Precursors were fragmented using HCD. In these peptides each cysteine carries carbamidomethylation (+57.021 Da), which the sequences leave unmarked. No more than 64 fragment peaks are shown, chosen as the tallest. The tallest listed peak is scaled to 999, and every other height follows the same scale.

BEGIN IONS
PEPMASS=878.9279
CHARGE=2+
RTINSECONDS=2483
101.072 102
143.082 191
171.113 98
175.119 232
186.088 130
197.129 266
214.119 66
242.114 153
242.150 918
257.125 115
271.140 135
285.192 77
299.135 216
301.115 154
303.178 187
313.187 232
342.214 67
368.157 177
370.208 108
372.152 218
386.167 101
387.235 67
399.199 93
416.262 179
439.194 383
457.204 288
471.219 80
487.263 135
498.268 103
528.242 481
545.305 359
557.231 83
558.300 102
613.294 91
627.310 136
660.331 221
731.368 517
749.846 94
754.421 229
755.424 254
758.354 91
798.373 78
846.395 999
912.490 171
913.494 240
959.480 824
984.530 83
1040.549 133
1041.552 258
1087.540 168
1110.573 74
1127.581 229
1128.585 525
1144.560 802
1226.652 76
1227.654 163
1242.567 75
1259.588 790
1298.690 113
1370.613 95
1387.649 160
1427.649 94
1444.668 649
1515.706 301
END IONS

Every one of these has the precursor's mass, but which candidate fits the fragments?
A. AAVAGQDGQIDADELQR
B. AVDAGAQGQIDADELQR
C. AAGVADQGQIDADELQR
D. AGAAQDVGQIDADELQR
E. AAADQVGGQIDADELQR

A - AAVAGQDGQIDADELQR. Match counts for b and y ions: 22 for A, 13 for B, 15 for C, 14 for D and 15 for E.

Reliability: very strong, 99%
Peak annotations: 846.395 (y7), 242.150 (b3), 959.480 (y8), 1144.560 (y10), 1259.588 (y11), 1444.668 (y13), 731.368 (y6), 545.305 (y4), 1515.706 (y14), 175.119 (y1), 313.187 (b4), 660.331 (y5), 372.152 (int AGQD), 143.082 (b2), 303.178 (y2), 416.262 (y3), 1087.540 (y9), 1387.649 (y12), 301.115 (int GQD), 186.088 (int GQ), 257.125 (int AGQ), 370.208 (b5), 498.268 (b6), 101.072 (imm(Q)), 171.113 (int AV), 1370.613 (y12-NH3), 749.846 (y14-NH3++), 1427.649 (y13-NH3), 758.354 (y14++), 613.294 (b7), 798.373 (b9), 285.192 (a4), 1242.567 (y11-NH3), 342.214 (a5)